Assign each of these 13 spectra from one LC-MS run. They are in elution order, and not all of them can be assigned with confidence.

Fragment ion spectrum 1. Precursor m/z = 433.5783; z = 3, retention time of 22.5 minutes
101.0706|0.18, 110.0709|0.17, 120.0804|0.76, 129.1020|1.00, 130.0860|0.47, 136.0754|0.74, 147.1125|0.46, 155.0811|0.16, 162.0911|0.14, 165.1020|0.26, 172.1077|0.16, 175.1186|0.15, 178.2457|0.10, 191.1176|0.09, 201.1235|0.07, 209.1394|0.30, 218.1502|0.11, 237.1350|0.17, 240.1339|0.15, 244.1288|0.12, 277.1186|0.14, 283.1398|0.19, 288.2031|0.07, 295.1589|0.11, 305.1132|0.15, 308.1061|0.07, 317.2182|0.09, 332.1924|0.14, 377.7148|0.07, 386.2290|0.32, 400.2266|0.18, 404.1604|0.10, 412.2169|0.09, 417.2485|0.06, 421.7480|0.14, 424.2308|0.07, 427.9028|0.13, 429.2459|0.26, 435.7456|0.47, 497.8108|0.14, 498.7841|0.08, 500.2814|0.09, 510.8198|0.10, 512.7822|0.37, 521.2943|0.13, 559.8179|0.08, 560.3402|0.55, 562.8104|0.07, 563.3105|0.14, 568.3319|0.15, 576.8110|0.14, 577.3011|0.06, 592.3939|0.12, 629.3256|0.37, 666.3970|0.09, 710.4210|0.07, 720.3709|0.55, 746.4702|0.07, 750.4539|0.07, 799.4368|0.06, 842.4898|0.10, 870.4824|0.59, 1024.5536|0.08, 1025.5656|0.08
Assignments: [(101.0706, "Imm-Q"), (129.1020, "y1-H2O"), (130.0860, "y1-NH3"), (136.0754, "Imm-Y"), (147.1125, "y1"), (162.0911, "a1"), (277.1186, "a2"), (283.1398, "int. PGQ"), (295.1589, "b4^2+"), (305.1132, "b2"), (332.1924, "y3"), (400.2266, "b6^2+"), (412.2169, "y4-NH3"), (427.9028, "p-NH3^3+"), (429.2459, "y4"), (435.7456, "b7^2+"), (497.8108, "y9^2+"), (500.2814, "y5"), (512.7822, "b9^2+"), (576.8110, "b10^2+"), (710.4210, "y7"), (842.4898, "a7"), (870.4824, "b7"), (1024.5536, "b9"), (1025.5656, "b9 iso1")]
Sequences that fit:
- [+26.0157]-YDKRPIAPGQK	weak
Precursor neutral mass: 1297.713 Da

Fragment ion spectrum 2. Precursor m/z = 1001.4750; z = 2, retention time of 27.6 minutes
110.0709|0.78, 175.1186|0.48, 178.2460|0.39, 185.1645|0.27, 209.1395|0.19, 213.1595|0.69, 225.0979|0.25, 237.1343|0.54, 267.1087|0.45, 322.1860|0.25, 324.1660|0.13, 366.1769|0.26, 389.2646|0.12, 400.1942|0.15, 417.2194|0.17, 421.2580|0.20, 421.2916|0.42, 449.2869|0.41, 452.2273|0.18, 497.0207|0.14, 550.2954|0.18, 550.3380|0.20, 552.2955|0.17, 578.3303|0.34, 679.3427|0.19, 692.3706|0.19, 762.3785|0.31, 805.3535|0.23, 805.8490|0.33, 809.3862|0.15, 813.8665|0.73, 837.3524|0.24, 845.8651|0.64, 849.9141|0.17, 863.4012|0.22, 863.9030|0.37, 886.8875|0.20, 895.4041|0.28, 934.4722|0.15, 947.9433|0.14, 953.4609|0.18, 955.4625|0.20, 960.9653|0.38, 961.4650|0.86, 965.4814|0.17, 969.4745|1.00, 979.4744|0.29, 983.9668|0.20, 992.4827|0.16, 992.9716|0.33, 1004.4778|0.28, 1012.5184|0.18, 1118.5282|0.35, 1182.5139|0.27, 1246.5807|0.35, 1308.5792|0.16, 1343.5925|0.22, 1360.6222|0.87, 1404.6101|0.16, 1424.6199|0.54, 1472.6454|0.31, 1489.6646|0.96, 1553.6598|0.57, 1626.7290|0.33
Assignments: [(110.0709, "Imm-H"), (175.1186, "y1"), (185.1645, "a2"), (213.1595, "b2"), (322.1860, "y2"), (366.1769, "int. VHE"), (421.2580, "y3"), (421.2916, "a4"), (449.2869, "b4"), (550.2954, "y4"), (550.3380, "a5"), (578.3303, "b5"), (679.3427, "y5"), (692.3706, "b6"), (762.3785, "y6-CH4SO"), (813.8665, "y13-CH4SO^2+"), (837.3524, "y13-NH3^2+"), (845.8651, "y13^2+"), (863.4012, "y14-CH4SO^2+"), (863.9030, "y14-CH4SO^2+ iso1"), (886.8875, "y14-NH3^2+"), (895.4041, "y14^2+"), (934.4722, "b8"), (969.4745, "p-CH4SO^2+"), (992.9716, "p-NH3^2+"), (1004.4778, "y8-CH4SO"), (1118.5282, "y9-CH4SO"), (1182.5139, "y9"), (1246.5807, "y10-CH4SO"), (1360.6222, "y11-CH4SO"), (1424.6199, "y11"), (1489.6646, "y12-CH4SO"), (1553.6598, "y12"), (1626.7290, "y13-CH4SO")]
Sequences that fit:
- IVVHENQNNQM[+15.9949]EEVFR	very strong
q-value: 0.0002
Precursor neutral mass: 2000.935 Da
Termini: one end was not made by the enzyme
Order not fixed by the main ion series: I1-V2, N9-M11

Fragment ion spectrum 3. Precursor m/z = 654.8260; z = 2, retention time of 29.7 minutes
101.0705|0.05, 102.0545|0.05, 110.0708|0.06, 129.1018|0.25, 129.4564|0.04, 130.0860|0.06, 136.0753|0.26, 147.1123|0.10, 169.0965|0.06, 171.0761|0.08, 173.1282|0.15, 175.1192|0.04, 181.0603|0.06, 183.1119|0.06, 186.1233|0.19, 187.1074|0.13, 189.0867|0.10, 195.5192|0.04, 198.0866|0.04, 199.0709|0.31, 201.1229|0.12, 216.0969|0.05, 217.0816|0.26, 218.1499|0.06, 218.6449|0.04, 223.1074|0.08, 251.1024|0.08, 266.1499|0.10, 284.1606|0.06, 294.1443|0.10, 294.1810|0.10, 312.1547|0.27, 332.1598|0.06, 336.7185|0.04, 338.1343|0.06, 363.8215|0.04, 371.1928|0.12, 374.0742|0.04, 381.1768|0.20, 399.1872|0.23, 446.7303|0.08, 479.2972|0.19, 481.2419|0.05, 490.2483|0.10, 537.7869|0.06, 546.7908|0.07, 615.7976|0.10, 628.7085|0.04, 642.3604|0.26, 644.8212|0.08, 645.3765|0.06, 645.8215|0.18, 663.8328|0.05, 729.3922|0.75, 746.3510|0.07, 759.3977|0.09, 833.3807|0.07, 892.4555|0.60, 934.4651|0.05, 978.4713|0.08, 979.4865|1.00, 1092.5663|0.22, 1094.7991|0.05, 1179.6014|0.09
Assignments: [(102.0545, "a1"), (129.1018, "y1-H2O"), (130.0860, "y1-NH3"), (136.0753, "Imm-Y"), (147.1123, "y1"), (173.1282, "int. SL-CO"), (183.1119, "int. SL-H2O"), (189.0867, "a2"), (199.0709, "b2-H2O"), (201.1229, "int. SL"), (217.0816, "b2"), (223.1074, "int. SY-CO"), (251.1024, "int. SY"), (294.1810, "y2"), (312.1547, "b3-H2O"), (338.1343, "int. SYS"), (399.1872, "b4-H2O"), (446.7303, "y6^2+"), (479.2972, "y3"), (481.2419, "y7-H2O^2+"), (490.2483, "y7^2+"), (537.7869, "y8-H2O^2+"), (546.7908, "y8^2+"), (642.3604, "y4"), (645.8215, "p-H2O^2+"), (729.3922, "y5"), (892.4555, "y6"), (979.4865, "y7"), (1092.5663, "y8"), (1179.6014, "y9")]
Sequences that fit:
- ESLSYSYK[+57.0215]FK	strong
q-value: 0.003
Precursor neutral mass: 1307.637 Da
Order not fixed by the main ion series: none

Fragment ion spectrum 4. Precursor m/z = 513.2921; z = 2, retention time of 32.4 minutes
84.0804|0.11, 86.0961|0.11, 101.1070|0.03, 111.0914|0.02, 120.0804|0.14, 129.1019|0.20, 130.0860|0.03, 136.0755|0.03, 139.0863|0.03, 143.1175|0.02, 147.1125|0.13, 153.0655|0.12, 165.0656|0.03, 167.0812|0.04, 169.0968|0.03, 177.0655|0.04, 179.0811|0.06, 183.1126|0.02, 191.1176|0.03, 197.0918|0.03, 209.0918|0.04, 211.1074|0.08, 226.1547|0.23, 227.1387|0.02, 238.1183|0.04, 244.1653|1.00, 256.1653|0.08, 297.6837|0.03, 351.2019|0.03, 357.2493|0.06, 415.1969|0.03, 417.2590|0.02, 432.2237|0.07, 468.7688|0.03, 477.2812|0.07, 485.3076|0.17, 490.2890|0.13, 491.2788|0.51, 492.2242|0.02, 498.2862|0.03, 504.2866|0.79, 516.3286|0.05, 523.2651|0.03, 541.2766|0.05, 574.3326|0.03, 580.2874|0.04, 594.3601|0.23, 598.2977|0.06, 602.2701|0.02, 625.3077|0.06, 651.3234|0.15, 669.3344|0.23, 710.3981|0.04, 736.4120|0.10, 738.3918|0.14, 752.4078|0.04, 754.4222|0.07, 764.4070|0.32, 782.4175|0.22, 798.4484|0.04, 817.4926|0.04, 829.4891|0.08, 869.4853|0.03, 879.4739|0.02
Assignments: [(84.0804, "Imm-K-NH3"), (86.0961, "Imm-L/I"), (101.1070, "Imm-K"), (129.1019, "y1-H2O"), (130.0860, "y1-NH3"), (147.1125, "y1"), (226.1547, "y2-H2O"), (227.1387, "y2-NH3"), (244.1653, "y2"), (357.2493, "y3"), (485.3076, "y4"), (504.2866, "p-H2O^2+"), (523.2651, "b4-H2O"), (541.2766, "b4"), (651.3234, "b5-H2O"), (669.3344, "b5"), (754.4222, "a6"), (764.4070, "b6-H2O"), (782.4175, "b6"), (879.4739, "b7")]
Sequences that fit:
- [+42.0106]-AWLQQLPK	strong
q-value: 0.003
Precursor neutral mass: 1024.570 Da
Order not fixed by the main ion series: A1-Q4

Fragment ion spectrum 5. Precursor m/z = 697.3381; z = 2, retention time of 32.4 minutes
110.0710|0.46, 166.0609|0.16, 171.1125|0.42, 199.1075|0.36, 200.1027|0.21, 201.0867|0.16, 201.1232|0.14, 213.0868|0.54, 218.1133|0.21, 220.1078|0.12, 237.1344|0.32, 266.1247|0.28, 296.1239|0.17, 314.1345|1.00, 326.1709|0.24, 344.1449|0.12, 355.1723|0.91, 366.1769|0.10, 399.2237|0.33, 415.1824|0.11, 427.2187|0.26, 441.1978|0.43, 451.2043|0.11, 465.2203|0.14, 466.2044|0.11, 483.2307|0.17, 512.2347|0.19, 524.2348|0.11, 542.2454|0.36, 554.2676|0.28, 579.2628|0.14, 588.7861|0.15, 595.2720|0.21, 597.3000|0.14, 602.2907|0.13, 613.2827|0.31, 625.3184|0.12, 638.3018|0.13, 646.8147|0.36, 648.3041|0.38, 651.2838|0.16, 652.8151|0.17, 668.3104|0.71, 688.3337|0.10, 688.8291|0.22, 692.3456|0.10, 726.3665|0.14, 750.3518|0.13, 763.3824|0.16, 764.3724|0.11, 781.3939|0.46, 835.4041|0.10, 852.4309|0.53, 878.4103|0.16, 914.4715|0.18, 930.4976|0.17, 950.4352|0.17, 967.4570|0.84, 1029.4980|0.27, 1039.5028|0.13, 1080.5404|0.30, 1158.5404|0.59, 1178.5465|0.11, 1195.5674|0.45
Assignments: [(110.0710, "Imm-H"), (171.1125, "a2"), (199.1075, "b2"), (200.1027, "y2-H2O"), (201.0867, "y2-NH3"), (213.0868, "int. PD"), (218.1133, "y2"), (266.1247, "int. QH"), (296.1239, "b3-H2O"), (314.1345, "b3"), (326.1709, "int. PDL"), (344.1449, "int. DLD"), (355.1723, "y3"), (399.2237, "a4"), (415.1824, "int. DLDA"), (427.2187, "b4"), (441.1978, "int. PDLD"), (451.2043, "int. NAQH"), (465.2203, "y4-H2O"), (466.2044, "y4-NH3"), (483.2307, "y4"), (512.2347, "int. PDLDA"), (524.2348, "b5-H2O"), (542.2454, "b5"), (554.2676, "y5"), (588.7861, "b11^2+"), (595.2720, "b6-H2O"), (613.2827, "b6"), (625.3184, "int. PDLDAI"), (638.3018, "y12-NH3^2+"), (646.8147, "y12^2+"), (651.2838, "y6-NH3"), (652.8151, "b12^2+"), (668.3104, "y6"), (688.3337, "p-H2O^2+"), (688.8291, "p-NH3^2+"), (726.3665, "b7"), (764.3724, "y7-NH3"), (781.3939, "y7"), (835.4041, "y8-NH3"), (852.4309, "y8"), (950.4352, "y9-NH3"), (967.4570, "y9"), (1039.5028, "b10"), (1080.5404, "y10"), (1178.5465, "y11-NH3"), (1195.5674, "y11")]
Sequences that fit:
- TPDLDAINAQHQA	very strong
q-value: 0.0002
Precursor neutral mass: 1392.662 Da
Termini: one end was not made by the enzyme
Order not fixed by the main ion series: none

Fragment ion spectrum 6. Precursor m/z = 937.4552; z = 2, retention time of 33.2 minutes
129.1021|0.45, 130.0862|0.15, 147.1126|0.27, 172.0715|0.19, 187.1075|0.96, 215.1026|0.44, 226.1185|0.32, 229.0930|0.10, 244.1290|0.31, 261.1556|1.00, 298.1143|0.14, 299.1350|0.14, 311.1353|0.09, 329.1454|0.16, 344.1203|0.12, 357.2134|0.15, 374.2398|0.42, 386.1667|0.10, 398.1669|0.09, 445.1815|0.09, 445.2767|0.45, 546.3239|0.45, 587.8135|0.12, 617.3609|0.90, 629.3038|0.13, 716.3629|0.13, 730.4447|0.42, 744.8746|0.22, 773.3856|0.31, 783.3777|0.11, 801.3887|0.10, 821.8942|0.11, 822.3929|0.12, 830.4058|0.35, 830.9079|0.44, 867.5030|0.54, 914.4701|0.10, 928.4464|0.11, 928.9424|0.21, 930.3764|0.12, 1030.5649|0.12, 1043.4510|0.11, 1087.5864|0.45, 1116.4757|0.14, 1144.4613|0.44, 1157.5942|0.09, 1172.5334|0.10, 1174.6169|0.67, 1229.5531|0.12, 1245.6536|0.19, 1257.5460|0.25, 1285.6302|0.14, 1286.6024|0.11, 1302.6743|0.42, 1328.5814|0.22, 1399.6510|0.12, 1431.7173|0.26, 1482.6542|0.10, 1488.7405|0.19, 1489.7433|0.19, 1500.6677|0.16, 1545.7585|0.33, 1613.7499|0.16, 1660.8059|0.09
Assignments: -
Sequences that fit: no confident match
Precursor neutral mass: 1872.896 Da

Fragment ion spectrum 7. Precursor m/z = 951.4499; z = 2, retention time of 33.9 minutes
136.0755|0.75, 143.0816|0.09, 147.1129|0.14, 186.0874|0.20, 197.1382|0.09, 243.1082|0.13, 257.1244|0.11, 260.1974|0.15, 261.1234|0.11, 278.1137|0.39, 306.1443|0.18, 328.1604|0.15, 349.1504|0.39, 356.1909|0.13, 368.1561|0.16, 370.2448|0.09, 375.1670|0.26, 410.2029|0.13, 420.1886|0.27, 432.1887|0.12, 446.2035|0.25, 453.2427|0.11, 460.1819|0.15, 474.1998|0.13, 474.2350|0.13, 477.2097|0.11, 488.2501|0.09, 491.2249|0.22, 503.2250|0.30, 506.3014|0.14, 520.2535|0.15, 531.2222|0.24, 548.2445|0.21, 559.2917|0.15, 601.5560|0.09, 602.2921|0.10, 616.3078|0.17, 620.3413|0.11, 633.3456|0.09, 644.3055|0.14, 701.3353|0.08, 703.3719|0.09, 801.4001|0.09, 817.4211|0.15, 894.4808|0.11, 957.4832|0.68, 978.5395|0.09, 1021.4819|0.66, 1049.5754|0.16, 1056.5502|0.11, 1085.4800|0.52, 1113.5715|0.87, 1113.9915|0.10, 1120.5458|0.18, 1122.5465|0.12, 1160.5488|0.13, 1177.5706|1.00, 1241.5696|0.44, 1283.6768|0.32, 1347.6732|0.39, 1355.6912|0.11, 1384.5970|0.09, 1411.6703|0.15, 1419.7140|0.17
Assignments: [(136.0755, "Imm-Y"), (143.0816, "b2"), (147.1129, "y1"), (243.1082, "int. NAG"), (260.1974, "y2"), (306.1443, "b3"), (349.1504, "int. AYN"), (356.1909, "int. NAGI"), (420.1886, "b4"), (474.1998, "b5-NH3"), (474.2350, "int. NM[+15.9949]VI"), (491.2249, "b5"), (506.3014, "y4"), (520.2535, "a6"), (531.2222, "b6-NH3"), (548.2445, "b6"), (620.3413, "y5"), (644.3055, "b7-NH3"), (817.4211, "b9"), (1021.4819, "y9-CH4SO"), (1085.4800, "y9"), (1120.5458, "y10-CH4SO"), (1177.5706, "y11-CH4SO"), (1241.5696, "y11"), (1347.6732, "y13-CH4SO"), (1411.6703, "y13")]
Sequences that fit:
- AAYNAGIGVGM[+31.9898]NMNM[+15.9949]VIK	weak
- AAYNAGIGVGMNM[+31.9898]NM[+15.9949]VIK	very weak
The fragments leave the site open.
Precursor neutral mass: 1900.885 Da

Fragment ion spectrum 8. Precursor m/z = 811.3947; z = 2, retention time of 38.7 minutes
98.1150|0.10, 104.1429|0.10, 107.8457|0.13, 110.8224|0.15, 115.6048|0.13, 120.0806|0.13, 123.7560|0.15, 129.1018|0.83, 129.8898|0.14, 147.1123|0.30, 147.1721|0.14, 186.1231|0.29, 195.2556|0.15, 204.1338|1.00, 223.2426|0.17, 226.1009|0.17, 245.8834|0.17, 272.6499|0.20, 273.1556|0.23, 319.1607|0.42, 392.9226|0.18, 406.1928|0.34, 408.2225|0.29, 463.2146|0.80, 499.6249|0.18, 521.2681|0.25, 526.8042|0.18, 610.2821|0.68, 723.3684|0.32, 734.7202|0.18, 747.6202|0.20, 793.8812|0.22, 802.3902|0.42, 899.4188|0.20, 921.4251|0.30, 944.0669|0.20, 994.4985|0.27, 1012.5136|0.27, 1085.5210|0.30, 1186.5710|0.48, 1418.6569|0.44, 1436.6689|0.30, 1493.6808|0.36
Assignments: [(120.0806, "Imm-F"), (129.1018, "y1-H2O"), (147.1123, "y1"), (186.1231, "b2"), (204.1338, "y2"), (273.1556, "b3"), (319.1607, "y3"), (406.1928, "y4"), (463.2146, "y5"), (610.2821, "y6"), (723.3684, "y7"), (802.3902, "p-H2O^2+"), (899.4188, "b8"), (921.4251, "y9-NH3"), (994.4985, "b9-H2O"), (1012.5136, "b9"), (1085.5210, "y10"), (1186.5710, "y11"), (1418.6569, "b13"), (1436.6689, "y13"), (1493.6808, "y14")]
Sequences that fit:
- KGSYTFQSLFGSN[+0.9840]GK	very strong
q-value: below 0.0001
Precursor neutral mass: 1620.775 Da
Order not fixed by the main ion series: F6-S8

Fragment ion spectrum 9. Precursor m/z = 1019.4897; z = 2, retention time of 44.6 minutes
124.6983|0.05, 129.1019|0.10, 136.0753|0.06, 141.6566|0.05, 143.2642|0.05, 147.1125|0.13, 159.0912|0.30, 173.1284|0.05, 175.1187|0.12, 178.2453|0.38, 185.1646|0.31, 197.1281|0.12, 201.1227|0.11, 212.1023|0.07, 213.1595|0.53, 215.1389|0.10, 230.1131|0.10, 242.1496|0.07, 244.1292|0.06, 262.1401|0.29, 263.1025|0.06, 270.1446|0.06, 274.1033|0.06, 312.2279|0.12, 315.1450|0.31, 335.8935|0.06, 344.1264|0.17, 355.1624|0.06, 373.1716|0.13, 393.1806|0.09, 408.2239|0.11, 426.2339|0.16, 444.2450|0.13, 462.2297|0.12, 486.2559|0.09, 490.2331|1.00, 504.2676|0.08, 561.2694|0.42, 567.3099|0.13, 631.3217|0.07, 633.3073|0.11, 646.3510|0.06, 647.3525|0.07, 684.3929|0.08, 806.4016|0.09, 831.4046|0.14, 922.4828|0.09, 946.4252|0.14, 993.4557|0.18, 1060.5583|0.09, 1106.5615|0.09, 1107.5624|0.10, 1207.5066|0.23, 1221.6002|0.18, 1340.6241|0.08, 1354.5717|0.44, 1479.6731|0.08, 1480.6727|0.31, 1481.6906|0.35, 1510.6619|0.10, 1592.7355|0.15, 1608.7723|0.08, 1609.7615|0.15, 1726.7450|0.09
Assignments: [(129.1019, "y1-H2O"), (147.1125, "y1"), (212.1023, "b3-H2O"), (230.1131, "b3"), (244.1292, "y2-H2O"), (262.1401, "y2"), (426.2339, "b5-H2O"), (444.2450, "b5"), (486.2559, "y4-H2O"), (504.2676, "y4"), (633.3073, "y5"), (993.4557, "y9")]
Sequences that fit:
- AGTLTISDN[+0.9840]GIGMTAEEIDK via the M+1 peak	moderate
- AGTLTISDNGIGMTAEEIDK via the M+2 peak	very weak
The extra dalton could be deamidation or an isotope peak.
Precursor neutral mass: 2036.965 Da (M+1 peak)

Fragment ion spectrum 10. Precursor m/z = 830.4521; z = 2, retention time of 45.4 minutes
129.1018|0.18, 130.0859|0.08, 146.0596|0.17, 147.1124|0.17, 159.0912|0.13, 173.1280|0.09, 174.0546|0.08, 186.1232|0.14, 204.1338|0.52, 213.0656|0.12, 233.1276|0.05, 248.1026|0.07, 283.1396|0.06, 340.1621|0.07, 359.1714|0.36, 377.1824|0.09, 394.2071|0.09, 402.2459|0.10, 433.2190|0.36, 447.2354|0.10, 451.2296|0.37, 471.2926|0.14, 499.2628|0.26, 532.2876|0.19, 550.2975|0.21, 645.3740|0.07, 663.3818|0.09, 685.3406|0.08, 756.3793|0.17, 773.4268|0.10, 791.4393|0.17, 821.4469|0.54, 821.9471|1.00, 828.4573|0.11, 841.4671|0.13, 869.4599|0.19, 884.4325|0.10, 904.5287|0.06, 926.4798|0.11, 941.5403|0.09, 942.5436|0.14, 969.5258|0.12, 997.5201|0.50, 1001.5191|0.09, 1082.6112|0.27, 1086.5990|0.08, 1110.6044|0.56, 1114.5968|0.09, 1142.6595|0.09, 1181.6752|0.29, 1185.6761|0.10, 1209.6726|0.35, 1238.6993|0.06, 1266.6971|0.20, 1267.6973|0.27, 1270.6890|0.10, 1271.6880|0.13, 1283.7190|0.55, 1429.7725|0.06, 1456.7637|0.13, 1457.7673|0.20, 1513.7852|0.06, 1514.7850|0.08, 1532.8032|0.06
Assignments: [(129.1018, "y1-H2O"), (130.0859, "y1-NH3"), (147.1124, "y1"), (159.0912, "Imm-W"), (186.1232, "y2-H2O"), (204.1338, "y2"), (248.1026, "int. GW[+3.9949]"), (377.1824, "y3-NH3"), (394.2071, "y3"), (433.2190, "y4-H2O"), (451.2296, "y4"), (499.2628, "b4"), (550.2975, "y5"), (663.3818, "y6"), (685.3406, "b5"), (756.3793, "b6"), (791.4393, "y8"), (821.4469, "p-H2O^2+"), (821.9471, "p-H2O^2+ iso1"), (841.4671, "a7"), (869.4599, "b7"), (904.5287, "y9"), (926.4798, "b8"), (969.5258, "a9"), (997.5201, "b9"), (1082.6112, "a10"), (1110.6044, "b10"), (1181.6752, "a11"), (1209.6726, "b11"), (1238.6993, "a12"), (1266.6971, "b12"), (1267.6973, "b12 iso1"), (1456.7637, "b13"), (1457.7673, "b13 iso1"), (1513.7852, "b14"), (1514.7850, "b14 iso1")]
Sequences that fit:
- INRDWAIGAIVGW[+3.9949]GK	strong
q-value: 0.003
Precursor neutral mass: 1658.890 Da
Order not fixed by the main ion series: I1-D4

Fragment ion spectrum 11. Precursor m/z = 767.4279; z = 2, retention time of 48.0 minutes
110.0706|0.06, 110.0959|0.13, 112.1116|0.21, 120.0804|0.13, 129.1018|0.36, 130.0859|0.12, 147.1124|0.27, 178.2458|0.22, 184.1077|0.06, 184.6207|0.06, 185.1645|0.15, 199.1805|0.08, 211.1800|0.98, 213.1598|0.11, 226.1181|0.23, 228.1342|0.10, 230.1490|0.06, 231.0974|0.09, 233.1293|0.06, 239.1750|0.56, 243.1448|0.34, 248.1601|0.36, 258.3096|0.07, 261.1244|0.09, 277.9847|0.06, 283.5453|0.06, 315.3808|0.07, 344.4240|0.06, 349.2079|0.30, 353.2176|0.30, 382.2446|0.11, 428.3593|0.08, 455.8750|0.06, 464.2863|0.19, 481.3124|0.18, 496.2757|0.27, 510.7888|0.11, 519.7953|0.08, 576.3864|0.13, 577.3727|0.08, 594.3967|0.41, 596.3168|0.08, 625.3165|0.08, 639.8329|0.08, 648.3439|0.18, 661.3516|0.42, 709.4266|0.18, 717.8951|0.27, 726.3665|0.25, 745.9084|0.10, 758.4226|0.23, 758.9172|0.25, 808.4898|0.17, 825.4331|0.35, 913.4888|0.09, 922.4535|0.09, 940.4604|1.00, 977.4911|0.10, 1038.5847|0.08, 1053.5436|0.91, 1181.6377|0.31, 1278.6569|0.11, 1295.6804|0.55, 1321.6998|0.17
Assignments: [(120.0804, "Imm-F"), (129.1018, "y1-H2O"), (130.0859, "y1-NH3"), (147.1124, "y1"), (211.1800, "a2"), (228.1342, "int. LN"), (230.1490, "y2-H2O"), (231.0974, "int. TE"), (239.1750, "b2"), (243.1448, "int. NK"), (248.1601, "y2"), (349.2079, "y3"), (353.2176, "b3"), (464.2863, "b4-NH3"), (481.3124, "b4"), (496.2757, "y4"), (510.7888, "b9-H2O^2+"), (519.7953, "b9^2+"), (576.3864, "b5-H2O"), (577.3727, "b5-NH3"), (594.3967, "b5"), (625.3165, "y5"), (639.8329, "y11-NH3^2+"), (648.3439, "y11^2+"), (709.4266, "b6"), (726.3665, "y6"), (758.4226, "p-H2O^2+"), (758.9172, "p-NH3^2+"), (808.4898, "b7"), (825.4331, "y7"), (922.4535, "y8-H2O"), (940.4604, "y8"), (1038.5847, "b9"), (1053.5436, "y9"), (1181.6377, "y10"), (1278.6569, "y11-NH3"), (1295.6804, "y11")]
Sequences that fit:
- [+26.0157]-VLNKIDVTEFTTK	weak
Precursor neutral mass: 1532.841 Da

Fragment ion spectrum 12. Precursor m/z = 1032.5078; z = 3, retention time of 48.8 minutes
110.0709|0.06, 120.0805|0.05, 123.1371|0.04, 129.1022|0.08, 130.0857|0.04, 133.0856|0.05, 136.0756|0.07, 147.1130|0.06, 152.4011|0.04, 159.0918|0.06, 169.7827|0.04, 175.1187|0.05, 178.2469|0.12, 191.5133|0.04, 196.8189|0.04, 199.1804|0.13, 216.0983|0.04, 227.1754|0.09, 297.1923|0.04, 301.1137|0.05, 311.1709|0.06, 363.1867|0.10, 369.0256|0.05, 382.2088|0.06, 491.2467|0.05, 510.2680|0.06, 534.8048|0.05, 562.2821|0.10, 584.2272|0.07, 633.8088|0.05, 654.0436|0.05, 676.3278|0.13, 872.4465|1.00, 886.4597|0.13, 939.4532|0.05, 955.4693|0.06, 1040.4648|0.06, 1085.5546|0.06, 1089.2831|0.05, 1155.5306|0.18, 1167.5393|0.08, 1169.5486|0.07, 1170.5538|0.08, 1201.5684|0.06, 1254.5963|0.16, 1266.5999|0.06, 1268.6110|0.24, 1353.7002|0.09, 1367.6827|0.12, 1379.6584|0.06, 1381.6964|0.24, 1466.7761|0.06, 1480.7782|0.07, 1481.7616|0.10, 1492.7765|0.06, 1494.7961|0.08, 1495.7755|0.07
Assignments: -
Sequences that fit: unknown
Precursor neutral mass: 3094.502 Da

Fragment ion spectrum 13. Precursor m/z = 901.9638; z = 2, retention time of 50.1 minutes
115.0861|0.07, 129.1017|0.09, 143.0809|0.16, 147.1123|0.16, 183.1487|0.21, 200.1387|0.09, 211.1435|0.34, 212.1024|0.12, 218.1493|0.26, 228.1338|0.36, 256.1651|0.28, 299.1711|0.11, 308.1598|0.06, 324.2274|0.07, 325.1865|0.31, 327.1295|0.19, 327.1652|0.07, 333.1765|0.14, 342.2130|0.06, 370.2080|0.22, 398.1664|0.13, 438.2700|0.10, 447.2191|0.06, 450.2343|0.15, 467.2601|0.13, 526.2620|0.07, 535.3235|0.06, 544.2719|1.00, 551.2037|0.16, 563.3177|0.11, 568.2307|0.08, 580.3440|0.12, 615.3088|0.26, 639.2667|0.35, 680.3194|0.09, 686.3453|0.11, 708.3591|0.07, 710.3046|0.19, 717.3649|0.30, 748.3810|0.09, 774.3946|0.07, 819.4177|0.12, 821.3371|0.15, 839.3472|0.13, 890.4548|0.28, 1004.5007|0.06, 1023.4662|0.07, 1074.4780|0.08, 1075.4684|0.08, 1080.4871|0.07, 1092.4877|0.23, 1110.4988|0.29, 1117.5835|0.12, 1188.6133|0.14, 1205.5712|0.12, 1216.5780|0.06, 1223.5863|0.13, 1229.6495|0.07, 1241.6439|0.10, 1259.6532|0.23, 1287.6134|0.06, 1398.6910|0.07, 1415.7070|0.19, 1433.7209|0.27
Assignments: [(115.0861, "a2"), (129.1017, "y1-H2O"), (143.0809, "b2"), (147.1123, "y1"), (183.1487, "int. PI-CO"), (200.1387, "y2-H2O"), (211.1435, "int. PI"), (212.1024, "int. NP"), (218.1493, "y2"), (228.1338, "int. LN"), (256.1651, "b3"), (299.1711, "int. ALN"), (324.2274, "int. PII"), (325.1865, "int. LNP"), (327.1295, "int. PND"), (333.1765, "y3"), (342.2130, "a4"), (370.2080, "b4"), (398.1664, "int. APND"), (438.2700, "int. LNPI"), (447.2191, "y4"), (450.2343, "b5-NH3"), (467.2601, "b5"), (526.2620, "y5-H2O"), (544.2719, "y5"), (563.3177, "b6-NH3"), (580.3440, "b6"), (615.3088, "y6"), (686.3453, "y7"), (708.3591, "y14-H2O^2+"), (717.3649, "y14^2+"), (821.3371, "y8-H2O"), (839.3472, "y8"), (1023.4662, "y10"), (1092.4877, "y11-H2O"), (1110.4988, "y11"), (1117.5835, "b11"), (1188.6133, "b12"), (1205.5712, "y12-H2O"), (1223.5863, "y12"), (1241.6439, "b13-H2O"), (1259.6532, "b13"), (1415.7070, "y14-H2O"), (1433.7209, "y14")]
Sequences that fit:
- AALNPIISAIEAAPNDAK with an aluminium ion in place of three protons (+23.958 Da); the site is not settled	strong
Precursor neutral mass: 1801.913 Da

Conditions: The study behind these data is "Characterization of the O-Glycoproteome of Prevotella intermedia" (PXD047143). The sample was sourced from Prevotella intermedia ATCC 25611 = DSM 20706. Conditions of this sample: strain: ATCC 25611. Proteins were subjected to digestion with trypsin. MS/MS acquired on Orbitrap Fusion Lumos.